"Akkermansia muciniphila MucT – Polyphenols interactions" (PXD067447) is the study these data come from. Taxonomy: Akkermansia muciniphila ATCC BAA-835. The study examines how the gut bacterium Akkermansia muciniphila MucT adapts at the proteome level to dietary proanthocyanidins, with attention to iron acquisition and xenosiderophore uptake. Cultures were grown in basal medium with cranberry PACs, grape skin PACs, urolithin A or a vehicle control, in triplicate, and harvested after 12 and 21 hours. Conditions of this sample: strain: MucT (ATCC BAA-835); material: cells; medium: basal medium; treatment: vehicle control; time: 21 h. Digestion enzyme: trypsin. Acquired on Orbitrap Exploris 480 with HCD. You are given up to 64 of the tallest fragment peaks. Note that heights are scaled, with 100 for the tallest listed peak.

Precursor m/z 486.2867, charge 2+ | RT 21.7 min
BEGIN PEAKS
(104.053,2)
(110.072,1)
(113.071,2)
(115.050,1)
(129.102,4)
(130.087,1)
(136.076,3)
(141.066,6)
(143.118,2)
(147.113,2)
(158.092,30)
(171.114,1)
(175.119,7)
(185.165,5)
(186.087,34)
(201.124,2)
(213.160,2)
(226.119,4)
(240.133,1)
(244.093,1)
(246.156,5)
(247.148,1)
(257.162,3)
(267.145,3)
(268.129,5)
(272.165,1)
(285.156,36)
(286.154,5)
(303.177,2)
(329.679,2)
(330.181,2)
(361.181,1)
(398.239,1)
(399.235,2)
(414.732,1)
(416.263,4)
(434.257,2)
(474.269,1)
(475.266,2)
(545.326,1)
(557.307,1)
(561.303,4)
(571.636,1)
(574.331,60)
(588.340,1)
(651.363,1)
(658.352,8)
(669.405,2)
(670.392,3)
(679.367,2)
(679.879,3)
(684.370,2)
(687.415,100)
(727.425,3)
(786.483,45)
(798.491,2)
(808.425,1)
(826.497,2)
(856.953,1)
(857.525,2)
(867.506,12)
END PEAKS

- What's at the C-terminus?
  Arginine [R].

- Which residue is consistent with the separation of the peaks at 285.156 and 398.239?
  That is a gap of 113.083, so it matches leucine or isoleucine (L/I) (residue mass 113.084).

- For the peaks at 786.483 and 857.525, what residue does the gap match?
  Observed difference: 71.042. Matching residue: alanine (A). Residue mass: 71.037.

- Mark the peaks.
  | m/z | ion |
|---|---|
| 175.119 | y1 |
| 303.177 | y2 |
| 416.263 | y3 |
| 574.331 | y5 |
| 687.415 | y6 |
| 786.483 | y7 |
| 857.525 | y8 |
| 186.087 | b2 |
| 285.156 | b3 |
| 398.239 | b4 |
| 286.154 | y2-NH3 |
| 399.235 | y3-NH3 |
| 557.307 | y5-NH3 |
| 670.392 | y6-NH3 |
| 267.145 | b3-H2O |
| 268.129 | b3-NH3 |
| 158.092 | a2 |
| 257.162 | a3 |
| 143.118 | internal-AV-CO |
| 171.114 | internal-AV |
| 185.165 | internal-VI-CO |
| 201.124 | internal-IS |
| 213.160 | internal-VI |

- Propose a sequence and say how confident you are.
  NAVISALQR, probability 99%
Likely co-fragmented peptide: VKDQVNLPSIDAR (3+, m/z 485.60): y2 246.156, y3 361.181, y4 474.269, y5 561.303, y6 658.352, b6 684.370